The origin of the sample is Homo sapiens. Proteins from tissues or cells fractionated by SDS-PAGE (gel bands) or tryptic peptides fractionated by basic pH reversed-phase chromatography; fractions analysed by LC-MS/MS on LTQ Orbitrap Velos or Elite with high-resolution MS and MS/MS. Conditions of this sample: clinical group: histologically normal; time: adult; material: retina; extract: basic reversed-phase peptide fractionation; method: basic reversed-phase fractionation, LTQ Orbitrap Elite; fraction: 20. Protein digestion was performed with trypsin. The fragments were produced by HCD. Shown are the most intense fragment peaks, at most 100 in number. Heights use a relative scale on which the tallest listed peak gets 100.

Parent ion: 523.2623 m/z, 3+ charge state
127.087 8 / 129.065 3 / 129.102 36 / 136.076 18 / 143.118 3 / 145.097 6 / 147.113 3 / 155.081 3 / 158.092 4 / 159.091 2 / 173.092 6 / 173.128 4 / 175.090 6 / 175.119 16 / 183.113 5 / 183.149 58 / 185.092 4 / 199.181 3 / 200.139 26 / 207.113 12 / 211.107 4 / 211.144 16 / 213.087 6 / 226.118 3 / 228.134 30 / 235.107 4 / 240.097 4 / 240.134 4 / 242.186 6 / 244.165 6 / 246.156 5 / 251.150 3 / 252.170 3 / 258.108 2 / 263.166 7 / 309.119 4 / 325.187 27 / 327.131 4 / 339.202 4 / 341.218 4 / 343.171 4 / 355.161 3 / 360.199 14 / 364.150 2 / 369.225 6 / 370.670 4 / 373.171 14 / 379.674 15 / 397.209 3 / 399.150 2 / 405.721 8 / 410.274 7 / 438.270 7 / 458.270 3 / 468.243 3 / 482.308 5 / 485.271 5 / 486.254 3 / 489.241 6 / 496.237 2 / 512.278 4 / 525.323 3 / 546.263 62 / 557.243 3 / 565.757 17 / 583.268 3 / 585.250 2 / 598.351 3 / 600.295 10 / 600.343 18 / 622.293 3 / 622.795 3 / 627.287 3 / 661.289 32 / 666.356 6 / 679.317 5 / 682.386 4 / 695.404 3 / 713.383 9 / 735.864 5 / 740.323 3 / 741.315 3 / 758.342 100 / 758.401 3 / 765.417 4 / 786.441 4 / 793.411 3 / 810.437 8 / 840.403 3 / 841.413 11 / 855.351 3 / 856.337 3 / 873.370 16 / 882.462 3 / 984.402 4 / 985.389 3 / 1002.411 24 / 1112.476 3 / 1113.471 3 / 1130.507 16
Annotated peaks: y1 at 175.119, y2 at 246.156, y3 at 360.199, y4 at 489.241, y5 at 546.263, y6 at 661.289, y7 at 758.342, y7^2 at 379.674, y8 at 873.370, y9 at 1002.411, y10 at 1130.507, y10^2 at 565.757, y11^2 at 622.293, y12^2 at 679.317, y13^2 at 735.864, b2 at 211.144, b3 at 325.187, b4 at 438.270, b6 at 695.404, b7 at 810.437, b7^2 at 405.721, y1-NH3 at 158.092, y3-NH3 at 343.171, y7-NH3 at 741.315, y7-H2O^2 at 370.670, y8-H2O at 855.351, y8-NH3 at 856.337, y9-H2O at 984.402, y9-NH3 at 985.389, y10-NH3 at 1113.471, y10-NH3^2 at 557.243, b6-H2O^2 at 339.202, b7-NH3 at 793.411, b7-NH3^2 at 397.209, a2 at 183.149, a4 at 410.274, int. DP-CO at 185.092, int. LN-CO at 200.139, int. DP at 213.087, int. LN at 228.134, int. IK at 242.186, int. LNI at 341.218, int. KED-H2O at 355.161, int. KED at 373.171, int. PDGE at 399.150, int. NIKE at 485.271, int. IKED at 486.254, y11^2 isotope at 622.795
Match: PLNIKEDPDGENAR
Estimated probability: 0.99
Modified residues: none; Calculated monoisotopic mass: 1566.7638 Da; Precursor mass error: +0.8 ppm; Share of listed intensity explained: 68%; Cleavages seen: 13 of 13; From protein: Myelin expression factor 2 (MYEF2, Q9P2K5)